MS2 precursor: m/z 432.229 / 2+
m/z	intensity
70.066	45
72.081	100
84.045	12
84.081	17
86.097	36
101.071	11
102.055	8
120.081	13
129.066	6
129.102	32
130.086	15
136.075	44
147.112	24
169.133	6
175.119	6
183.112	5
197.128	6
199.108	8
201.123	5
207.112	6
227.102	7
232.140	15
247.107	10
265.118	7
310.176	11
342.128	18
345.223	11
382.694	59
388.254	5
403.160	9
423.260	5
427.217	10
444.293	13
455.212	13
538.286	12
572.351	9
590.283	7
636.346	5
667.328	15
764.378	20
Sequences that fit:
1. VPEDIYK - near certain, 99%
Modified residues: none
Matched intensity: 77%
Bonds covered: 6 of 6
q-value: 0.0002
Protein: 26S proteasome regulatory subunit RPN1 (RPN1, P38764)
Organism: Saccharomyces cerevisiae
Fragment assignments: 70.07 -> immonium P, 72.08 -> immonium V, 84.05 -> immonium E-H2O, 84.08 -> immonium K-NH3, 86.10 -> immonium L/I, 102.06 -> immonium E, 129.10 -> y1-H2O, 130.09 -> y1-NH3, 136.08 -> immonium Y, 147.11 -> y1, 169.13 -> a2, 197.13 -> b2, 199.11 -> int PE-CO, 227.10 -> int PE, 310.18 -> y2, 342.13 -> int PED, 382.69 -> y6(2+), 423.26 -> y3, 455.21 -> int PEDI, 538.29 -> y4, 667.33 -> y5, 764.38 -> y6

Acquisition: The specimen is from Saccharomyces cerevisiae. Proteolysis was carried out with trypsin. Spectra from Q Exactive.